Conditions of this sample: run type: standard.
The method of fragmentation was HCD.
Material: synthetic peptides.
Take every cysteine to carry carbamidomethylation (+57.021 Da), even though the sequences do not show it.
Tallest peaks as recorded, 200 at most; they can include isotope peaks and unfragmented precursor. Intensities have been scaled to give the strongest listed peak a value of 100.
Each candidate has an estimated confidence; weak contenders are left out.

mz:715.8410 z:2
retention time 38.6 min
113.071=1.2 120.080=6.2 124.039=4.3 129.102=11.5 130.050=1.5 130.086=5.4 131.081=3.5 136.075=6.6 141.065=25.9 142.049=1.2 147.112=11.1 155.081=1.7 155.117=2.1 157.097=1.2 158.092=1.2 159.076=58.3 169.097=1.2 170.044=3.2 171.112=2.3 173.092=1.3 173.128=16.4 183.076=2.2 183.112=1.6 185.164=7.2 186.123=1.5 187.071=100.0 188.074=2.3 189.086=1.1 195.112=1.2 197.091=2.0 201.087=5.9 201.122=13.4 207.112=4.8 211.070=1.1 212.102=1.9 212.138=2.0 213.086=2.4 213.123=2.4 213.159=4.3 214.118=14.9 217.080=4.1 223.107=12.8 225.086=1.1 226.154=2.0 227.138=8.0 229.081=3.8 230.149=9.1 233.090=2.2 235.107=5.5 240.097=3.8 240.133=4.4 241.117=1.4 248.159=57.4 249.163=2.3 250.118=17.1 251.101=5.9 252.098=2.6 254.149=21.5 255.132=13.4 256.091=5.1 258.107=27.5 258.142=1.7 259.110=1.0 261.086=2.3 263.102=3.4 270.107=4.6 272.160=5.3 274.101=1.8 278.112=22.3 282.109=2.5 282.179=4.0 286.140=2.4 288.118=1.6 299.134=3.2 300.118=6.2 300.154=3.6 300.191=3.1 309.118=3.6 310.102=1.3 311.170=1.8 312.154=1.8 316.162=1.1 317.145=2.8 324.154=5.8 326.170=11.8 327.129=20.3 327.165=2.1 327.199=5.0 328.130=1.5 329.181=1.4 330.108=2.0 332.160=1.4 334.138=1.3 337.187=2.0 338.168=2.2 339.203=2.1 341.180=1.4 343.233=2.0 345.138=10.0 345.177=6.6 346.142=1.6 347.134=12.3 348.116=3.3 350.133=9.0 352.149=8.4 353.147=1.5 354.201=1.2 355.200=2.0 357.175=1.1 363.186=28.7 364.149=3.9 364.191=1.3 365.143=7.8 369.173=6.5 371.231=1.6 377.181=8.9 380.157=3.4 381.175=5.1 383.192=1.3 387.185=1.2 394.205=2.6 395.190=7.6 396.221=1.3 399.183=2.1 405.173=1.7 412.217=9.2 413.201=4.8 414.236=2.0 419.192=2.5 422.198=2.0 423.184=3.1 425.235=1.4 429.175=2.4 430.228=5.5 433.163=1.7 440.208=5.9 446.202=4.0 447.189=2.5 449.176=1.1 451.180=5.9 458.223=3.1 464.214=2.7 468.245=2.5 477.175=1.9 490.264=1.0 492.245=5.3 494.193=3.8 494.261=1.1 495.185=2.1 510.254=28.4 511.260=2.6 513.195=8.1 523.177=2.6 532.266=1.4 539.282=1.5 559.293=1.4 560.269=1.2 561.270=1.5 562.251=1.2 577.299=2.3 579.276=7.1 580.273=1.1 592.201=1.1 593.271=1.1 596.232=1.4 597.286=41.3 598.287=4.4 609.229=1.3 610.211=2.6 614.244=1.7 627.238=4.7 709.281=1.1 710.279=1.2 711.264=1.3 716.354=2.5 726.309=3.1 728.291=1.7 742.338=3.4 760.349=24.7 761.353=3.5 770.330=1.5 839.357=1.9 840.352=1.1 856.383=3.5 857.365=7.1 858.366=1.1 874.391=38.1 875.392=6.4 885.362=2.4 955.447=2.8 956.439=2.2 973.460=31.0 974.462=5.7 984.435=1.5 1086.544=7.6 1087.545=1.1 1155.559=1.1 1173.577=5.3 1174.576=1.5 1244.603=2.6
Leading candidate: GEASLVNYSFDTK - very high
Elemental formula: C63H95N15O23 | Mass error: -3.5 ppm | Bond coverage: 11 of 12 | Stretches of unproven order: G1-E2
Ions assigned: 120.080 (imm. F), 129.102 (y1-H2O), 130.086 (y1-NH3), 136.075 (imm. Y), 147.112 (y1), 159.076 (a2), 173.092 (internal EA-CO), 173.128 (internal SL-CO), 183.076 (internal EA-H2O), 183.112 (internal SL-H2O), 185.164 (internal LV-CO), 186.123 (internal VN-CO), 187.071 (b2), 188.074 (b2+i), 189.086 (internal DT-CO), 201.087 (internal EA), 201.122 (internal SL), 207.112 (internal SF-CO), 213.159 (internal LV), 214.118 (internal VN), 217.080 (internal DT), 223.107 (internal YS-CO), 230.149 (y2-H2O), 233.090 (internal YS-H2O), 235.107 (internal SF), 240.097 (b3-H2O), 248.159 (y2), 249.163 (y2+i), 250.118 (internal NY-CO), 251.101 (internal YS), 254.149 (internal ASL-H2O), 258.107 (b3), 259.110 (b3+i), 263.102 (internal FD), 270.107 (internal EAS-H2O), 272.160 (internal ASL), 278.112 (internal NY), 282.179 (internal SLV-H2O), 288.118 (internal EAS), 300.191 (internal SLV), 317.145 (a4), 327.129 (b4-H2O), 327.199 (internal LVN), 328.130 (b4-H2O+i), 345.138 (b4), 345.177 (y3-H2O), 346.142 (b4+i), 347.134 (internal NYS-H2O), 350.133 (internal SFD), 363.186 (y3), 364.149 (internal FDT), 364.191 (y3+i), 365.143 (internal NYS), 377.181 (internal VNY), 414.236 (internal SLVN), 430.228 (a5), 440.208 (b5-H2O), 451.180 (internal SFDT), 458.223 (b5), 464.214 (internal VNYS), 490.264 (internal LVNY), 492.245 (y4-H2O), 510.254 (y4), 511.260 (y4+i), 513.195 (internal YSFD), 539.282 (b6-H2O), 579.276 (y5-H2O), 597.286 (y5), 598.287 (y5+i), 742.338 (y6-H2O), 760.349 (y6), 761.353 (y6+i), 856.383 (y7-H2O), 857.365 (y7-NH3), 858.366 (y7-NH3+i), 874.391 (y7), 875.392 (y7+i), 955.447 (y8-H2O), 973.460 (y8), 974.462 (y8+i), 1086.544 (y9), 1087.545 (y9+i), 1155.559 (y10-H2O), 1173.577 (y10), 1174.576 (y10+i), 1244.603 (y11)